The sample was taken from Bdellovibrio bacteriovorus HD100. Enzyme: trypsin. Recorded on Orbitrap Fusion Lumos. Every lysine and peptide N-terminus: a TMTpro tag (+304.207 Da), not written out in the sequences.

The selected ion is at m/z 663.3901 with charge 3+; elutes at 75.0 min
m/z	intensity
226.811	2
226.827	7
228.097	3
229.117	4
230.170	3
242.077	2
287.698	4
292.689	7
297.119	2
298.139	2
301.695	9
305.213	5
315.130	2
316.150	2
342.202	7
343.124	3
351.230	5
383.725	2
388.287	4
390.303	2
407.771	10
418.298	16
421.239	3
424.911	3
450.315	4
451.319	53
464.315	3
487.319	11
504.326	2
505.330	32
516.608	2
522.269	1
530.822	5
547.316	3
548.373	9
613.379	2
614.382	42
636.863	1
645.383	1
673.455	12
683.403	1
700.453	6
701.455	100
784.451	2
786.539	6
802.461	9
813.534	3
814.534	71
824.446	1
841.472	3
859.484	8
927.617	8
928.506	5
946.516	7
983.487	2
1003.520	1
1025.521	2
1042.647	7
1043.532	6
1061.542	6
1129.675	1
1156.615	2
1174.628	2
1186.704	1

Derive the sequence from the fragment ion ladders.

Given a precursor m/z of 663.3901 and a charge of 3+, the neutral mass equals 1987.148 Da.

Stepping through the y ions from the C-terminus, beginning from water plus a proton (19.018):
y1 451.319: +432.301 = K(+304.21)
y2 614.382: +163.063 = Y
y4 802.461: +188.079 = maybe G + M, or S + T; order not shown
y5 859.484: +57.023 = G
y6 946.516: +87.032 = S
y7 1061.542: +115.026 = D
y8 1174.628: +113.086 = L/I
The last y ion falls 813.53 short of MH+, which corresponds to a gap, left open

Starting from a proton (1.007), the b series reads from the N-terminus:
b1 418.298: +417.291 = L/I with the terminal +304.21
b2 505.330: +87.032 = S
b4 701.455: +196.125 = maybe P + V; order not shown
b5 814.534: +113.079 = L/I
b6 927.617: +113.083 = L/I
b7 1042.647: +115.030 = D
b8 1129.675: +87.028 = S
b9 1186.704: +57.029 = G

Together the steps give LS<196.125>LLDSG<188.079>YK, with each open stretch written as its mass. I and L are not distinguished.

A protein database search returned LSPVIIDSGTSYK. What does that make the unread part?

PV accounts for the 196.125 gap (calc. 196.121).
TS accounts for the 188.079 gap (calc. 188.080).
Its calculated mass is 1987.149 Da, and the precursor gives 1987.148.

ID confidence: high, 99%
Assigned peaks: 229.117 ID internal; 298.139 IDS-H2O internal; 305.213 tag ion; 316.150 IDS internal; 342.202 y(3)-H2O++; 390.303 a(1)+; 418.298 b(1)+; 421.239 y(5)-H2O++; 451.319 y(1)+; 487.319 b(2)-H2O+; 505.330 b(2)+; 522.269 y(7)-H2O++; 614.382 y(2)+; 673.455 a(4)+; 683.403 y(3)-H2O+; 701.455 b(4)+; 784.451 y(4)-H2O+; 786.539 a(5)+; 802.461 y(4)+; 814.534 b(5)+; 841.472 y(5)-H2O+; 859.484 y(5)+; 927.617 b(6)+; 928.506 y(6)-H2O+; 946.516 y(6)+; 1042.647 b(7)+; 1043.532 y(7)-H2O+; 1061.542 y(7)+; 1129.675 b(8)+; 1156.615 y(8)-H2O+; 1174.628 y(8)+; 1186.704 b(9)+